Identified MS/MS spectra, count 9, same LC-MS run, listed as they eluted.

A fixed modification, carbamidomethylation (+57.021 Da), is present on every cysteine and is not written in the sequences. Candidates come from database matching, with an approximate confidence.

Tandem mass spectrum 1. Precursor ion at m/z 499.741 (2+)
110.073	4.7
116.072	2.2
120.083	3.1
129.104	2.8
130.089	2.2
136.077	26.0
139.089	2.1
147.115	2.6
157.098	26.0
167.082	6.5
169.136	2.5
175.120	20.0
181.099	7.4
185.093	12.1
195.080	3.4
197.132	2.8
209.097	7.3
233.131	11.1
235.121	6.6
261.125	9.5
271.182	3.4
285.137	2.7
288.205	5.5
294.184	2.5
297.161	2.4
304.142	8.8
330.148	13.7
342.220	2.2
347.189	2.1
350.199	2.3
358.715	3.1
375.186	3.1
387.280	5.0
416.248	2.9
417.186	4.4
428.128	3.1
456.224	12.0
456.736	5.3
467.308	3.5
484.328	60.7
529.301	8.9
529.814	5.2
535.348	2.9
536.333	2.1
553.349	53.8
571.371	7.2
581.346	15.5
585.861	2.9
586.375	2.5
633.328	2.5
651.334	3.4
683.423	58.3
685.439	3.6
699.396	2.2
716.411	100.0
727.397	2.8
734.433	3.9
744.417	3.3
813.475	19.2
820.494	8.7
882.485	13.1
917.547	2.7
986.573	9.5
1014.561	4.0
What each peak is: 716.411: y6-98; 484.328: y4; 553.349: y5-98; 136.077: immonium Y; 157.098: a2; 175.120: y1; 813.475: y7-98; 330.148: b3-18; 185.093: b2; 456.224: y7(2+); 233.131: int(PY-28); 261.125: int(PY); 167.082: b2-18; 288.205: y2; 271.182: y2-17; 651.334: y5; 358.715: y6-98(2+); 428.128: int(PYS(ph))
Candidate: SPYS(ph)PVLR
Match probability: 0.99
Formula: C42H68N11O15P
Calculated monoisotopic mass: 997.4634 Da
Cleavages seen: 6 of 7
From protein: Cyclin-dependent kinase 13 (Cdk13, Q69ZA1)

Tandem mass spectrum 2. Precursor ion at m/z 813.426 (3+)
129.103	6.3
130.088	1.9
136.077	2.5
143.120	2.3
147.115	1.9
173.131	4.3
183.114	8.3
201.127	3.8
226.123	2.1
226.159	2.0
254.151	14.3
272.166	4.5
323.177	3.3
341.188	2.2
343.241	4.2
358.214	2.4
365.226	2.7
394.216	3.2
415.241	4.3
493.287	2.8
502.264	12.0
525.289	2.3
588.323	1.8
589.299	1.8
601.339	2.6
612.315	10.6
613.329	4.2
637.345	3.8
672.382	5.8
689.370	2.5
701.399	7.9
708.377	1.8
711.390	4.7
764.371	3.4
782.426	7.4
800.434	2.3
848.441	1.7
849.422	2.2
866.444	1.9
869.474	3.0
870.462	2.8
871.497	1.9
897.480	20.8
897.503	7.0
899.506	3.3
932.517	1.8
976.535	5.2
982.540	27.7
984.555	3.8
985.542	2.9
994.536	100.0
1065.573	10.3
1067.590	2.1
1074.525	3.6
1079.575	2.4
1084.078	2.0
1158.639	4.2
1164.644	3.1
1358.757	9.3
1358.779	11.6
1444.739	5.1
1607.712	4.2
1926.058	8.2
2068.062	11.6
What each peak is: 994.536: y10; 982.540: b10-98; 897.480: y9; 254.151: b3-18; 502.264: y5; 2068.062: y20; 1065.573: y11; 1358.757: y14; 183.114: b2-18; 1926.058: b20-98; 701.399: b7; 782.426: y8-18; 129.103: y1-18; 672.382: y7; 976.535: y10-18; 1444.739: b14; 272.166: b3; 173.131: a2; 415.241: y4; 201.127: b2; 899.506: b9; 323.177: int(PPQ); 394.216: int(APPQ); 1164.644: y12; 985.542: y20-98(2+); 870.462: b18-98(2+); 601.339: y6; 358.214: y3; 1079.575: b11-98; 800.434: y8; 341.188: y3-17; 226.123: int(PQ); 1084.078: y21(2+); 147.115: y1; 130.088: y1-17; 589.299: b11(2+)
Candidate: LSAVSSRPTT(ph)PPVAPPQAVSGPNK
Match probability: 0.98
Formula: C103H173N30O36P
Calculated monoisotopic mass: 2437.2366 Da
Cleavages seen: 18 of 23
From protein: Transcription initiation factor TFIID subunit 9B (Taf9b, Q6NZA9)

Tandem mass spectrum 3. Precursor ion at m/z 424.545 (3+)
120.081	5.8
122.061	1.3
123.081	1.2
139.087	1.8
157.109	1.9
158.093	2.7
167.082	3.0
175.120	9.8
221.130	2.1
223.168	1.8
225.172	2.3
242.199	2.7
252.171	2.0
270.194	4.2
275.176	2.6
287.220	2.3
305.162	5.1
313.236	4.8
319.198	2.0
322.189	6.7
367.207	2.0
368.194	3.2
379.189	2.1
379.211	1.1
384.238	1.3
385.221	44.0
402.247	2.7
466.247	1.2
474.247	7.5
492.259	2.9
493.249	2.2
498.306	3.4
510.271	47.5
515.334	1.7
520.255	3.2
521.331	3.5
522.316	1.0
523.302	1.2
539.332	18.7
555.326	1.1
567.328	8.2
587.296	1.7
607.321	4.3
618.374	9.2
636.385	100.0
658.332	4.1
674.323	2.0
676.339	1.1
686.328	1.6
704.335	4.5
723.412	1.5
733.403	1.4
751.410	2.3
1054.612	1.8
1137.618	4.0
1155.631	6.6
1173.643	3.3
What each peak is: 510.271: y4; 385.221: b3; 175.120: y1; 567.328: b5-98; 322.189: y2; 120.081: immonium F; 305.162: y2-17; 607.321: y5; 270.194: b2; 498.306: b4; 368.194: b3-17; 492.259: y4-18; 158.093: y1-17; 242.199: a2; 751.410: b7-98; 367.207: b3-18; 157.109: y1-18; 676.339: y6-98
Candidate: RIDIS(ph)PSTFR
Match probability: 0.99
Formula: C52H87N16O19P
Calculated monoisotopic mass: 1270.6071 Da
Cleavages seen: 7 of 9
From protein: Thyroid hormone receptor-associated protein 3 (Thrap3, Q569Z6)

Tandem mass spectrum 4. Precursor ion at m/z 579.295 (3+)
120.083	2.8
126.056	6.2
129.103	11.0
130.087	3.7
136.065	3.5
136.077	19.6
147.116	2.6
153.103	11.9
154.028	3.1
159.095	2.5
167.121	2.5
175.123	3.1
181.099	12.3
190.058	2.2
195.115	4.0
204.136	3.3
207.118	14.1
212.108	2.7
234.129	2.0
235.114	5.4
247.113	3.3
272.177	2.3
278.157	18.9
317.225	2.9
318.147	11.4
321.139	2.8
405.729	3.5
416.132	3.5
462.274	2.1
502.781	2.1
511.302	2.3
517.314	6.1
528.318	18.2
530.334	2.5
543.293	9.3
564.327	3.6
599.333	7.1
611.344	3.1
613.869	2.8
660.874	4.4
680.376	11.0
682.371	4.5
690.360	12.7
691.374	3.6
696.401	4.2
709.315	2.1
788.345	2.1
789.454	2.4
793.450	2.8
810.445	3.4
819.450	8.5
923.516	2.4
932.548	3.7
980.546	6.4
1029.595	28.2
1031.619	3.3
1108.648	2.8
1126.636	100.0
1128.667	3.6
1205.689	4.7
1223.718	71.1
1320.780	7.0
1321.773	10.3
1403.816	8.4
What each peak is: 1126.636: y11; 1223.718: y12; 1029.595: y10; 136.077: immonium Y; 528.318: y5; 207.118: a2; 318.147: b3-98; 129.103: y1-18; 819.450: y8; 1403.816: y14-98; 599.333: int(PPLGPH); 235.114: b2; 660.874: y13(2+); 130.087: y1-17; 932.548: y9; 416.132: b3; 204.136: y2; 317.225: y3; 147.116: y1; 462.274: int(PPPLG)
Candidate: AYT(ph)PPPPLGPHPNLGK
Match probability: 0.99
Formula: C78H119N20O23P
Calculated monoisotopic mass: 1734.8495 Da
Cleavages seen: 11 of 15
From protein: Probable helicase with zinc finger domain (Helz, Q6DFV5)

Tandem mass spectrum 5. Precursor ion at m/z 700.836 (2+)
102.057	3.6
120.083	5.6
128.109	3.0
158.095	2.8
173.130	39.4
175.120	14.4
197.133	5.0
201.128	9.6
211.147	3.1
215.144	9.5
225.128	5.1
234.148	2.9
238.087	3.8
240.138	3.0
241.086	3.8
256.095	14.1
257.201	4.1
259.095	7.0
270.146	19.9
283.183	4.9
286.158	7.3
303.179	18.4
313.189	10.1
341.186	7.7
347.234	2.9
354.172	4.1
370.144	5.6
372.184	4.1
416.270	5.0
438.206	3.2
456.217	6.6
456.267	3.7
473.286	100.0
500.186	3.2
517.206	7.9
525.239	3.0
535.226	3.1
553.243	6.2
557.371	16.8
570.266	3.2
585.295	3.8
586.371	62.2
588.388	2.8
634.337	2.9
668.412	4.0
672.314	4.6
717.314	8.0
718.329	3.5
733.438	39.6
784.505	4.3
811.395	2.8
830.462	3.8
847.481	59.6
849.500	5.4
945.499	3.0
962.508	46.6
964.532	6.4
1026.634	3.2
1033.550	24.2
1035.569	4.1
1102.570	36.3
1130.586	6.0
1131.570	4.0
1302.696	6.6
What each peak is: 473.286: y4; 586.371: y5; 847.481: y7; 962.508: y8; 733.438: y6; 173.130: a2; 1102.570: y10-98; 1033.550: y9; 270.146: b3-98; 303.179: y2; 175.120: y1; 201.128: b2; 341.186: b4-98; 456.217: b5-98; 120.083: immonium F; 830.462: y7-17; 158.095: y1-17
Candidate: SLS(ph)ADNFIGIQR
Match probability: 0.99
Formula: C57H94N17O22P
Calculated monoisotopic mass: 1399.6497 Da
Cleavages seen: 9 of 11
From protein: Cyclin-Y-like protein 1 (Ccnyl1, D3YUJ3)

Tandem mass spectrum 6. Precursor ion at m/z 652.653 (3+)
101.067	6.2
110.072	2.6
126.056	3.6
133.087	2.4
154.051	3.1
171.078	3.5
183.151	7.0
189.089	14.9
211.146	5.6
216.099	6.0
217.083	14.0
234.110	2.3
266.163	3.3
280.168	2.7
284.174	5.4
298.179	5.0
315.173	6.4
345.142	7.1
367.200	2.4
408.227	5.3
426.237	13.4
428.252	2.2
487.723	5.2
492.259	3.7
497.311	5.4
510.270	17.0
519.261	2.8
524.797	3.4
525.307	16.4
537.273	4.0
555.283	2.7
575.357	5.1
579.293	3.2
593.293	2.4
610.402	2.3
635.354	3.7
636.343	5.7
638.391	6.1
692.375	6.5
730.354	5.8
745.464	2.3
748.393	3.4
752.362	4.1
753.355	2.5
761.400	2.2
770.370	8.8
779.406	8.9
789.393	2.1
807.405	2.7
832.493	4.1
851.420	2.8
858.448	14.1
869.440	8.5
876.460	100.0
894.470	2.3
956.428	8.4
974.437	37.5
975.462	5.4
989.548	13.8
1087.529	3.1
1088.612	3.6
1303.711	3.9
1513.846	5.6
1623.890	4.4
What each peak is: 876.460: y8-98; 974.437: y8; 510.270: y4; 525.307: int(PLSQV); 189.089: a2; 217.083: b2; 989.548: y9-98; 426.237: int(QPLS); 779.406: y7-98; 770.370: b7; 869.440: b8; 956.428: y8-18; 345.142: b3; 183.151: int(PL-28); 692.375: y6-98; 638.391: int(PLSQVL); 216.099: int(SQ); 1513.846: y14-98; 211.146: int(PL); 284.174: y2; 487.723: y8(2+); 298.179: int(PLS); 752.362: b7-18; 537.273: b5-18; 1303.711: y12-98; 492.259: y4-18; 1088.612: y10-98; 266.163: y2-18; 579.293: y5-98; 1087.529: y9; 280.168: int(PLS-18); 555.283: b5; 110.072: immonium H; 428.252: int(LSQV)
Candidate: SEQPLSQVLPSLS(ph)PEHK
Match probability: 0.90
Formula: C82H135N22O31P
Calculated monoisotopic mass: 1954.9401 Da
Cleavages seen: 8 of 16
From protein: Serine/arginine repetitive matrix protein 2 (Srrm2, Q8BTI8)

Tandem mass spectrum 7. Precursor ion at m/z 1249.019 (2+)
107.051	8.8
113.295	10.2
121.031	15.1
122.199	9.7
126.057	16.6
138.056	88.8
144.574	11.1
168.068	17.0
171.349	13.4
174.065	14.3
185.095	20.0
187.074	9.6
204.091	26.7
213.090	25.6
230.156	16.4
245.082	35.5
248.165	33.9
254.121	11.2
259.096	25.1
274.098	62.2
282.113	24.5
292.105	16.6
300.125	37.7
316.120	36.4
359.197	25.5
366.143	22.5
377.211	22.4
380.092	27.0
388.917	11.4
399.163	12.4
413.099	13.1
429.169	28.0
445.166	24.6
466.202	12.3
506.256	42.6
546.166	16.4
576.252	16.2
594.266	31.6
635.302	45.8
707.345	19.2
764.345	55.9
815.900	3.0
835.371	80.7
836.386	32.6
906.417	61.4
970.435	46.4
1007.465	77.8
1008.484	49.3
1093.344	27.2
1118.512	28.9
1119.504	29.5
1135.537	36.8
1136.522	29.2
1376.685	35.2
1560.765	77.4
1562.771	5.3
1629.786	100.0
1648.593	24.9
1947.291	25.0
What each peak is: 1629.786: y16-98; 1007.465: y9; 1560.765: y15; 906.417: y8; 764.345: y6; 970.435: y18(2+); 635.302: y5; 506.256: y4; 300.125: b3; 1135.537: y10; 316.120: int(ADE); 1376.685: y13; 248.165: y2; 1118.512: y10-17; 429.169: b4; 380.092: int(PDS(ph)); 359.197: y3-18; 445.166: int(ADEE); 282.113: b3-18; 377.211: y3; 185.095: b2; 230.156: y2-18
Candidate: (ac)-AADEEPDS(ph)PSGALQTAAEEEETK
Match probability: 0.90
Formula: C98H154N25O49P
Calculated monoisotopic mass: 2496.0065 Da
Cleavages seen: 14 of 22
From protein: Probable ATP-dependent RNA helicase DDX47 (Ddx47, Q9CWX9)

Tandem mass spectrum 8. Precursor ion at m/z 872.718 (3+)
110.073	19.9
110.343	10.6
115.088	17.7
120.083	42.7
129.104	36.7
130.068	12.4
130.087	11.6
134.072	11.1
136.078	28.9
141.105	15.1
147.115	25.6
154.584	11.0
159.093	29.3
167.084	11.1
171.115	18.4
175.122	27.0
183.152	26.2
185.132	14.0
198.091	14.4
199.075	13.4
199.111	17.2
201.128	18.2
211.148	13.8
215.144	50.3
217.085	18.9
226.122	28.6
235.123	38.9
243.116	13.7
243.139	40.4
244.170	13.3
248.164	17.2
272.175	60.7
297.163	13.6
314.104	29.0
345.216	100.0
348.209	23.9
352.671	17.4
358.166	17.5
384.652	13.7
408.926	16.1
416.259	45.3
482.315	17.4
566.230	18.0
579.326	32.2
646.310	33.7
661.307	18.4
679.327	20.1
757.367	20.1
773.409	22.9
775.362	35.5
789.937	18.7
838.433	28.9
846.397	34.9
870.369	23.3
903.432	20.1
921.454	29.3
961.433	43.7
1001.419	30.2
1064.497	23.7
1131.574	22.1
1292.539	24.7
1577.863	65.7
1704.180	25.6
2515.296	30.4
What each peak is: 345.216: y3; 215.144: a2; 416.259: y4; 961.433: y9; 243.139: b2; 129.104: y1-18; 775.362: y7; 846.397: y8; 646.310: y6; 1001.419: b8; 147.115: y1; 1292.539: y12; 903.432: b8-98; 110.073: immonium H; 358.166: b3; 248.164: y2; 130.087: y1-17
Candidate: IEDS(ph)EPHIPLIDDTDAEDDAPTK
Match probability: 0.85
Next best: IEDSEPHIPLIDDT(ph)DAEDDAPTK, probability 0.05
Formula: C107H167N26O48P
Calculated monoisotopic mass: 2615.1164 Da
Cleavages seen: 12 of 22
From protein: Plasma membrane calcium-transporting ATPase 1 (Atp2b1, G5E829)

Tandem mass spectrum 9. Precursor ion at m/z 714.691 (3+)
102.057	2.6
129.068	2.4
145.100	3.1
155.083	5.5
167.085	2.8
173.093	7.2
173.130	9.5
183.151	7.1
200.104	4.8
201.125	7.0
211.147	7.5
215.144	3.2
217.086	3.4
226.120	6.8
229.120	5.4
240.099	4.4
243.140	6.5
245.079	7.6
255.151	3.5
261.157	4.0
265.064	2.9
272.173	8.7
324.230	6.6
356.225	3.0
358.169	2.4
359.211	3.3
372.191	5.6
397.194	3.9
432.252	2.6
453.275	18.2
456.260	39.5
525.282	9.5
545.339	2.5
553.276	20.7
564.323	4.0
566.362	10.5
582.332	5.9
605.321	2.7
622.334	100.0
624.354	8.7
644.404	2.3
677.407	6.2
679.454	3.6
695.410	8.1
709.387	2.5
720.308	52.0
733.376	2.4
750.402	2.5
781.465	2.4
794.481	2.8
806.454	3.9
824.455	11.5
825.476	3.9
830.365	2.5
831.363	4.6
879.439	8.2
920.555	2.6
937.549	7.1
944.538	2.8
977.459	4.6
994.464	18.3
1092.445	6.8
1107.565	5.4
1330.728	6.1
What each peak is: 622.334: y6-98; 720.308: y6; 456.260: y4; 994.464: y9-98; 453.275: int(PIIE); 824.455: b8; 566.362: int(PIIEI); 525.282: y5-98; 272.173: y2; 879.439: y8-98; 695.410: b7; 245.079: int(DE); 211.147: int(PI); 173.093: b2; 937.549: b9; 183.151: int(PI-28); 201.125: int(LD-28); 1092.445: y9; 226.120: b3-18; 324.230: int(PII); 677.407: b7-18; 582.332: b6; 372.191: b4; 155.083: b2-18; 229.120: int(LD); 1107.565: y10-98; 200.104: int(AQ); 564.323: b6-18; 806.454: b8-18; 255.151: y2-17; 359.211: y3; 145.100: a2; 102.057: immonium E; 750.402: y7-98; 830.365: y7-18
Candidate: ATAQPIIEILDEQPS(ph)PSPR
Match probability: 0.99
Formula: C90H149N24O34P
Calculated monoisotopic mass: 2141.0406 Da
Cleavages seen: 11 of 18
From protein: Sp110 nuclear body protein (Sp110, Q8BVK9)

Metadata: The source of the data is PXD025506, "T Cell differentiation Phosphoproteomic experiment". The sample was taken from Mus musculus. The study asks how T cell receptor, TGF-beta receptor and IL-6 receptor signals combine to shape early kinase signalling during regulatory T cell versus Th17 induction. D10.G4.1 mouse CD4+ T cells were left unactivated or stimulated for 10 min with combinations of CD3/CD28 beads, TGF-beta1 and IL-6 (four biological replicates), and phosphopeptides were quantified label-free. Sample conditions: strain: D10.G4.1 T cell line; material: CD4+ T cells; time: 10 min; medium: RPMI 1640 with 10% fetal bovine serum and IL-2; extract: Fe-NTA phosphopeptide enrichment of tryptic digest. Enzyme: trypsin. The instrument used was Q Exactive HF.